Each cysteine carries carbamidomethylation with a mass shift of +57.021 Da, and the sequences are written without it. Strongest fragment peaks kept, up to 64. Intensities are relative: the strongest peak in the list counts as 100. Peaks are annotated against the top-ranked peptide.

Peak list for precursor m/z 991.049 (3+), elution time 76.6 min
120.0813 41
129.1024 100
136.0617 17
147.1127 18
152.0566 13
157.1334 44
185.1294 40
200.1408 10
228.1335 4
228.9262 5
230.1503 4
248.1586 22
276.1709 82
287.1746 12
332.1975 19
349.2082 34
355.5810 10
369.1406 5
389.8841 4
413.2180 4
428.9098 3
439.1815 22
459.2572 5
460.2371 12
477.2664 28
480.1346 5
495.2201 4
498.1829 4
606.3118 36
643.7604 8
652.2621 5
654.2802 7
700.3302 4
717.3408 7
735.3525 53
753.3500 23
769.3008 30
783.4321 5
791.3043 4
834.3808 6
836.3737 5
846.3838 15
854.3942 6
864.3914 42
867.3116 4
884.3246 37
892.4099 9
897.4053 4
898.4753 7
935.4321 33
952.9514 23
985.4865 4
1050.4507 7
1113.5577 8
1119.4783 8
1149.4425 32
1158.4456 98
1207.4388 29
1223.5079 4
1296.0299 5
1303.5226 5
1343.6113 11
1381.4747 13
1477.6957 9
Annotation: y1 +K at 147.1127, y2 +T at 248.1586, y3 +T at 349.2082, y4 +Q at 477.2664, y5 +E at 606.3118, y6 +E at 735.3525, y7 +E at 864.3914, y8 +A at 935.4321, y9 +D at 1050.4507, b2 +AL at 185.1294, b3 +F at 332.1975, b7 at 783.4321, b8 +D at 898.4753, b9 +S at 985.4865, b10 +Q at 1113.5577, b12 +DD at 1343.6113, y1-H2O at 129.1024, y2-H2O at 230.1503, y4-H2O at 459.2572, y4-NH3 at 460.2371, y6-H2O at 717.3408, y7-H2O at 846.3838, y10-H3PO4 at 1119.4783, y21-H3PO4++ at 1207.4388, a2 at 157.1334, int FK at 276.1709, int PPED at 439.1815, immonium F at 120.0813
Interpretation: ALFKPPEDSQDDES[+79.9663]DS[+79.9663]DAEEEQTTK (high)
Formula: C115H177N29O59P2; Theoretical neutral mass: 2970.1217 Da; Matched intensity: 63%; Bond coverage: 16 of 24; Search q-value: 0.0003; From protein: THO complex subunit 5 (THOC5, Q13769); Position in protein: 299-323; Species: Homo sapiens; Precursor neutral mass: 2970.125 Da

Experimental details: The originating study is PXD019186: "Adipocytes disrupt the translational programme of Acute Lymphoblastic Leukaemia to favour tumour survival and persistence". Sample source (organism): Homo sapiens. The study asks how bone marrow adipocytes change the signalling of acute lymphoblastic leukaemia cells. Nalm-6 cells were co-cultured with 3T3-L1 adipocytes or pre-adipocytes for 24 or 72 h, then profiled by label-free phosphoproteomics. There were two biological replicates per condition, each injected twice. Experimental condition: strain: Nalm-6; material: leukaemia cells isolated from co-culture; health: acute lymphoblastic leukaemia; medium: RPMI 1640 with 10% FBS; extract: phosphopeptides (TiO2 enrichment). Digestion: trypsin. The measurements were made on Q Exactive.